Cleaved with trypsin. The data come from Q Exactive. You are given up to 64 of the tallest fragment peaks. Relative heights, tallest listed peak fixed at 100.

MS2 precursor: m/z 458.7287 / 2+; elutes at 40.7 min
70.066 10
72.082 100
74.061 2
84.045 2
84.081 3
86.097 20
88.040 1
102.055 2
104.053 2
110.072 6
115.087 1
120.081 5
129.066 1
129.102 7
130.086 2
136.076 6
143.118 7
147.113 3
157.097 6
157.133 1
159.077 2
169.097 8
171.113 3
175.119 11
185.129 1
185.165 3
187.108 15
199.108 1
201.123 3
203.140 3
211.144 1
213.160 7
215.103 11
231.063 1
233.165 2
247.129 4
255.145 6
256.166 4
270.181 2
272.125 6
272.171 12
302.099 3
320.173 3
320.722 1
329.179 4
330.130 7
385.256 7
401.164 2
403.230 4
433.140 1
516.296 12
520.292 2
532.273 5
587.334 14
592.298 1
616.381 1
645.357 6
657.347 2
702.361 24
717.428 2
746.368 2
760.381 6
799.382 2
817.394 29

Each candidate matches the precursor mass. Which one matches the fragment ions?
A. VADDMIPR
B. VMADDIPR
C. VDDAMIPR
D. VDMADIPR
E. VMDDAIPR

Answer: C

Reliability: confident
Annotation: 175.119 [y(1)]; 272.171 [y(2)]; 385.256 [y(3)]; 516.296 [y(4)]; 587.334 [y(5)]; 702.361 [y(6)]; 817.394 [y(7)]; 215.103 [b(2)]; 330.130 [b(3)]; 401.164 [b(4)]; 255.145 [y(2)-17]; 799.382 [y(7)-18]; 187.108 [a(2)]; 211.144 [internal-IP]; 231.063 [internal-DD]; 302.099 [internal-DDA]; 433.140 [internal-DDAM]; 70.066 [immonium P]; 72.082 [immonium V]; 86.097 [immonium L/I]; 88.040 [immonium D]; 104.053 [immonium M]
Likely interfering peptide: VGDLELDR (2+, m/z 458.74): 157.097 [b(2)]; 272.125 [b(3)]; 403.230 [y(3)]; 532.273 [y(4)]; 645.357 [y(5)]; 760.381 [y(6)]